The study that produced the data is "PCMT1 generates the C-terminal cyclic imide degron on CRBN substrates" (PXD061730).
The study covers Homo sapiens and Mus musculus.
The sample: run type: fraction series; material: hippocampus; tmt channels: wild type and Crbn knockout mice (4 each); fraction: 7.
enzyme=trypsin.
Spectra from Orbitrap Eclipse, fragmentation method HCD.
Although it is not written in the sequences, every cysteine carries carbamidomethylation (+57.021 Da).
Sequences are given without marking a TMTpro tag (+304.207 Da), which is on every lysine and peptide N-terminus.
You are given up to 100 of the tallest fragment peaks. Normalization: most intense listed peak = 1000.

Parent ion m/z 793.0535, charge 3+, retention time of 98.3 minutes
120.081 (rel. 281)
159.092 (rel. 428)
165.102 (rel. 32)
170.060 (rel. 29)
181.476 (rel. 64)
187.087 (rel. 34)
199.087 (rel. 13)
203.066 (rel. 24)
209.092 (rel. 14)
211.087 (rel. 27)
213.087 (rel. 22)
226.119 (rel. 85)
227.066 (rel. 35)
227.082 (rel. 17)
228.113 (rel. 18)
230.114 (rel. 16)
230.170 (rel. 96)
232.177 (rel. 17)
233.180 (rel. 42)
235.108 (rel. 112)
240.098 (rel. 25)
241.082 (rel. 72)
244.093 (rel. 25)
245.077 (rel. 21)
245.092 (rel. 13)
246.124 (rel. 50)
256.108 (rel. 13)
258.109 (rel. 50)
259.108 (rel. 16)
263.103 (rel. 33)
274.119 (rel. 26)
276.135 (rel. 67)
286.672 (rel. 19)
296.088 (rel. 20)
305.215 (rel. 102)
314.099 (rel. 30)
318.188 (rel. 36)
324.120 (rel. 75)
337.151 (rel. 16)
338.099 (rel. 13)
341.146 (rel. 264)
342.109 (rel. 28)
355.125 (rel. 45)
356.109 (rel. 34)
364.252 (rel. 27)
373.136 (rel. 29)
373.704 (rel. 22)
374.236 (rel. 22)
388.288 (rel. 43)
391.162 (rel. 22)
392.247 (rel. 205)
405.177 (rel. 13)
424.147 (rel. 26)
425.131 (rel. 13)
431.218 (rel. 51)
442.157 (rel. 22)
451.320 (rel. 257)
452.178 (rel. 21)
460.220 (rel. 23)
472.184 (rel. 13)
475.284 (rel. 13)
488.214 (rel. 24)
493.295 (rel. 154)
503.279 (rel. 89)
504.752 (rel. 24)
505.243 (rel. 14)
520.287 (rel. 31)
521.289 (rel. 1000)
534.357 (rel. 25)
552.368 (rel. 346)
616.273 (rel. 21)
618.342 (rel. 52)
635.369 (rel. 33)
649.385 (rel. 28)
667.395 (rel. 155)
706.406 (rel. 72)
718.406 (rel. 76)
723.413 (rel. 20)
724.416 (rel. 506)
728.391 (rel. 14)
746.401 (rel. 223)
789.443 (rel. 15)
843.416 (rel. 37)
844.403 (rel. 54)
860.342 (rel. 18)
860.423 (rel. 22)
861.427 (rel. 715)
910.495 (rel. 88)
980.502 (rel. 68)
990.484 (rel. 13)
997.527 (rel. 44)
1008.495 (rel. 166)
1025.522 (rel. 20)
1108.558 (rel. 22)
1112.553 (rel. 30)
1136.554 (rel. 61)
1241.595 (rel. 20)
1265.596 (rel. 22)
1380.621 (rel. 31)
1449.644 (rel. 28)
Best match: SEPQDFQEDSWGDTK
Confidence in the match: 0.99
Mods: only the fixed ones
Error: +0.8 ppm
Intensity explained: 84%
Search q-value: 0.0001
Source protein: Microtubule-associated protein 1A (Map1a, Q9QYR6)
Position in protein: 1014-1028
Protein's organism: Mus musculus
Stretches of unproven order: none
Fragment ions: immonium F = 120.08, immonium W = 159.09, internal DS = 203.07, internal PQ = 226.12, internal ED-H2O = 227.07, internal QE-CO = 230.11, internal DF-CO = 235.11, internal QE-H2O = 240.10, internal QD = 244.09, internal ED = 245.08, internal SW-CO = 246.12, internal SW-H2O = 256.11, internal QE = 258.11, internal DF = 263.10, internal SW = 274.12, internal FQ = 276.14, intact tag = 305.22, internal PQD = 341.15, internal QED-H2O = 355.13, a1 = 364.25, internal QED = 373.14, internal QDF = 391.16, b1 = 392.25, internal FQE = 405.18, y1 = 451.32, internal PQDF = 488.21, a2 = 493.30, b2-H2O = 503.28, b2 = 521.29, y2-H2O = 534.36, y2 = 552.37, internal PQDFQ = 616.27, b3 = 618.34, y3-H2O = 649.39, y3 = 667.40, y4-H2O = 706.41, a4 = 718.41, y4 = 724.42, b4-H2O = 728.39, b4 = 746.40, b5-H2O = 843.42, b5-NH3 = 844.40, b5 = 861.43, y5 = 910.50, y6-NH3 = 980.50, b6-H2O = 990.48, y6 = 997.53, b6 = 1008.50, a7 = 1108.56, y7 = 1112.55, b7 = 1136.55, y8 = 1241.60, b8 = 1265.60, b9 = 1380.62, b10-H2O = 1449.64